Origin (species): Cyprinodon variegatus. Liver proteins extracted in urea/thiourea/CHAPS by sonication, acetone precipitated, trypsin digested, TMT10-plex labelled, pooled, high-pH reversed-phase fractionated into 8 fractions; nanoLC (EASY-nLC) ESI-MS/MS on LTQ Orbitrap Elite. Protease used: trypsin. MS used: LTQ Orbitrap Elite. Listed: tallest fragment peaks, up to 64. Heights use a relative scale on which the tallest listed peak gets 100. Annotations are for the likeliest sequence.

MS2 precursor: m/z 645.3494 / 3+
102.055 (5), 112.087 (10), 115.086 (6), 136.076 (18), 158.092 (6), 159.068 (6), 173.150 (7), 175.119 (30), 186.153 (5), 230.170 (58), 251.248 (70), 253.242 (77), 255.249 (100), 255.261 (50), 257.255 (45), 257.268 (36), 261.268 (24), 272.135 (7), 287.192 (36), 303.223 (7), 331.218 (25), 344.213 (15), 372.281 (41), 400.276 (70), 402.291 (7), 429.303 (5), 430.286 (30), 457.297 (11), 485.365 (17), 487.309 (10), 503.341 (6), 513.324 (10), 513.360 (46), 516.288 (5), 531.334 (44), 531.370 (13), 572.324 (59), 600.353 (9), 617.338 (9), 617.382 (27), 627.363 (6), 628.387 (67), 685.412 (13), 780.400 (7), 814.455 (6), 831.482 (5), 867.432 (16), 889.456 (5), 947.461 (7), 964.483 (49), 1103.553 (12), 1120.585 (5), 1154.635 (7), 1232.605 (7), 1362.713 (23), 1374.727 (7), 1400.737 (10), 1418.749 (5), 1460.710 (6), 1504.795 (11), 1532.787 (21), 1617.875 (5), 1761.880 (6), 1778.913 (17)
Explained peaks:
y1: 175.12
y4: 516.29
y5: 617.34
y6: 780.40
y7: 867.43
y8: 964.48
y9: 1120.59
y11: 1362.71
b1: 344.21
b2: 457.30
b3: 572.32
b4: 685.41
b5: 814.46
b8: 1154.64
b10: 1418.75
b11: 1532.79
y1-NH3: 158.09
y2-NH3: 272.14
y8-NH3: 947.46
y9-NH3: 1103.55
y10-NH3: 1232.61
y12-NH3: 1460.71
b10-H2O: 1400.74
a2: 429.30
a11: 1504.80
immonium E: 102.06
immonium R-NH3: 112.09
immonium Y: 136.08
whole tag: 230.17
ID: [TMT6plex]-NLDIERPSYTNLNR
P(correct): 99%
Share of listed intensity explained: 32%; Bond coverage: 12 of 13